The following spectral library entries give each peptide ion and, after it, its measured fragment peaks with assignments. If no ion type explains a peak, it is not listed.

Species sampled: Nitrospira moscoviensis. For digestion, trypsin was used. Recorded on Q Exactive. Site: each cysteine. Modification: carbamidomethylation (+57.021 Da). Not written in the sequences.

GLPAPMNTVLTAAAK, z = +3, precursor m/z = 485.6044
-----
104.053,17% <Imm-M>
129.102,37% <y1-H2O>
141.101,27% <internal PA-CO>
143.117,100% <a2>
147.112,19% <y1>
153.102,12% <b2-H2O>
169.097,22% <internal PA>
171.112,22% <b2>
173.091,9% <internal TA>
201.105,15% <internal PM-CO>
211.144,9% <internal LP>
218.149,16% <y2>
229.099,12% <internal PM>
244.128,11% <internal TAA>
268.164,15% <b3>
289.186,9% <y3>
315.164,9% <internal NTV>
343.142,19% <internal PMN>
360.224,19% <y4>
461.269,27% <y5>
574.352,55% <y6>
673.418,13% <y7>
-----
P(correct): 99%

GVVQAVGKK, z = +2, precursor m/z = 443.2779
-----
72.081,85% <Imm-V>
84.081,6% <Imm-K-NH3>
101.071,6% <Imm-Q>
129.102,100% <a2>
130.086,5% <y1-NH3>
147.112,11% <y1>
157.096,30% <b2>
186.123,16% <internal GK>
200.102,2% <internal QA>
228.133,17% <internal VQ>
256.164,3% <b3>
275.206,4% <y2>
285.192,5% <internal VGK>
299.170,7% <internal VQA>
307.188,5% <y6-NH3^2+>
315.698,3% <y6^2+>
332.228,13% <y3>
356.190,3% <internal QAVG>
365.233,9% <y7^2+>
431.297,10% <y4>
502.333,24% <y5>
613.367,12% <y6-NH3>
630.390,13% <y6>
729.461,16% <y7>
-----
P(correct): 99%